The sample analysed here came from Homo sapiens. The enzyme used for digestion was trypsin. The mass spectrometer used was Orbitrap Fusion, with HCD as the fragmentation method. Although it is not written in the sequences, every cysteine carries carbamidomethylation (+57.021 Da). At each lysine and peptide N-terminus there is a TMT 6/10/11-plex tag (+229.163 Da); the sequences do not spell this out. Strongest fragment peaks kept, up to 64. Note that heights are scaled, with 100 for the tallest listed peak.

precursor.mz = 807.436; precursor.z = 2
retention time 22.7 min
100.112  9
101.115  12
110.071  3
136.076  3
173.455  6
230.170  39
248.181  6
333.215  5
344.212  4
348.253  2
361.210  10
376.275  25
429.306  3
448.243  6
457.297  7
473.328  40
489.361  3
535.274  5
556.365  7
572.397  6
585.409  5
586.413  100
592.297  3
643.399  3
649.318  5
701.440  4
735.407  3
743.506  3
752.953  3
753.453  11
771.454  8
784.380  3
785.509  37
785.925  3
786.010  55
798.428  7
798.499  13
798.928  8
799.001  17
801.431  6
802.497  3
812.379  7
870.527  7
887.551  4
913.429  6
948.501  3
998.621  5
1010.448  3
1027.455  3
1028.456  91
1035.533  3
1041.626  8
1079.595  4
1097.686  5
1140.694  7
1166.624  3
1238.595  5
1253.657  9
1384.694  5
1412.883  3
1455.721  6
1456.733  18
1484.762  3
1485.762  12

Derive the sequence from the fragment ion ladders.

The 2+ precursor ion, m/z 807.436, has neutral mass 1612.857 Da.

y ions in order from the C-terminus, measured from water plus a proton (19.018):
y1 376.275: +357.257 = K(+229.16)
y2 489.361: +113.086 = L/I
y3 586.413: +97.052 = P
y4 701.440: +115.027 = D
y? 1079.595: +378.155 = an unresolved gap
y? 1166.624: +87.029 = S
y? 1253.657: +87.033 = S
End of the y ladder to MH+: 360.21 = M with the terminal +229.16

b series, reading in from the N-terminus, initial value a proton (1.007):
b1 361.210: +360.203 = M with the terminal +229.16
b2 448.243: +87.033 = S
b3 535.274: +87.031 = S
b4 592.297: +57.023 = G
b5 649.318: +57.021 = G
b6 812.379: +163.061 = Y
b7 913.429: +101.050 = T
b8 1028.456: +115.027 = D
b10 1238.595: +210.139 = a gap that could be L/I + P
Difference between MH+ less water and the last b ion: 357.26 = K(+229.16)

Answer: the peptide is MSSGGYTDPLK, with calculated mass 1612.854 Da. The ladders do not distinguish L from I.

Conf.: high, 99%
Interpreted peaks:
136.076: Y immonium
230.170: intact tag
333.215: a1
361.210: b1
376.275: y1
448.243: b2
489.361: y2
535.274: b3
586.413: y3
592.297: b4
649.318: b5
701.440: y4
798.428: p-H2O²⁺
798.928: p-NH3²⁺
812.379: b6
913.429: b7
1010.448: b8-H2O
1028.456: b8
1079.595: y8
1166.624: y9
1238.595: b10
1253.657: y10